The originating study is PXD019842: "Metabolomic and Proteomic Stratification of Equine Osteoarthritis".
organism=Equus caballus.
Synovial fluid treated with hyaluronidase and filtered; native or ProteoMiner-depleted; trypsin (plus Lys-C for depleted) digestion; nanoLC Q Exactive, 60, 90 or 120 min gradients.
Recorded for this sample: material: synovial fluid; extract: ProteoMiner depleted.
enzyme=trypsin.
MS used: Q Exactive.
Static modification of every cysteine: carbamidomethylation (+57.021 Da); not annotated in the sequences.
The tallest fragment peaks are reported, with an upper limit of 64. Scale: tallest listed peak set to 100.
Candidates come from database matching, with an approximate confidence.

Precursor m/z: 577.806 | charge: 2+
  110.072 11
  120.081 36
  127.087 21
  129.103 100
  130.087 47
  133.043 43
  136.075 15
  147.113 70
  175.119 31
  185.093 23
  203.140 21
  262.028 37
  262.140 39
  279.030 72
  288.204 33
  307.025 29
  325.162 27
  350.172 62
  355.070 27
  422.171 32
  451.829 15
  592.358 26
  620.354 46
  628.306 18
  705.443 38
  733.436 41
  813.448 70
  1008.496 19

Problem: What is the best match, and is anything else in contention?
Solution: [-17.0265]-QGRPVVICDK (confidence 99%)

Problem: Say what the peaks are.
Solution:
y1+ +K 147.113
y2+ +D 262.140
y3+ +C 422.171
b3+ +[-17.0265]-QGR 325.162
b6+ +PVV 620.354
b7+ +I 733.436
b9+ +CD 1008.496
y1-H2O+ 129.103
y1-NH3+ 130.087
a6+ 592.358
a7+ 705.443
imm C(cam) 133.043

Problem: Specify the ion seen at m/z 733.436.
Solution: Peak m/z 733.436 -> b7+: the first 7 residues (QGRPVVI), charge 1+.